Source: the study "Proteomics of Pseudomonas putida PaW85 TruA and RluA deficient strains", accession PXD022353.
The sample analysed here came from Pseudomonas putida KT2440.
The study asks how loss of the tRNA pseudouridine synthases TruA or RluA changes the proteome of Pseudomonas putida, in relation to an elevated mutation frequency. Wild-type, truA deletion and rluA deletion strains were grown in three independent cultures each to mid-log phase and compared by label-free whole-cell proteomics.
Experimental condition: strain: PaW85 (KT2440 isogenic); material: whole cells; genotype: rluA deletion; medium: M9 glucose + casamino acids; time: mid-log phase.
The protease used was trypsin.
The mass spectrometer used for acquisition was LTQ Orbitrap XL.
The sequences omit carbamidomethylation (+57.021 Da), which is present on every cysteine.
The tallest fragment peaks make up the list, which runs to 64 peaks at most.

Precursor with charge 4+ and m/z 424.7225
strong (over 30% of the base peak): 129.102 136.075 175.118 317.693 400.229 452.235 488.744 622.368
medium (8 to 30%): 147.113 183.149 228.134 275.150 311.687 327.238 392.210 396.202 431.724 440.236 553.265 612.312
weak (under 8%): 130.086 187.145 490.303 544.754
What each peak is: 147.113 y1; 392.210 y4; 396.202 y8^2; 431.724 y9^2; 488.744 y10^2; 553.265 y11^2; 327.238 b3; 490.303 b4; 129.102 y1-H2O; 130.086 y1-NH3; 544.754 y11-NH3^2; 136.075 immonium Y
Potential peptides:
1) KVVYTENAARGDTSGK (prob. 99%)
Calculated monoisotopic mass: 1694.8588 Da | Precursor mass error: +1.3 ppm | Explained intensity: 46% | Protein: Elongation factor P (efp, Q88LS0) | Taxon: Pseudomonas putida | Order taken from the database: K1-V3, A9-D12, T13-G15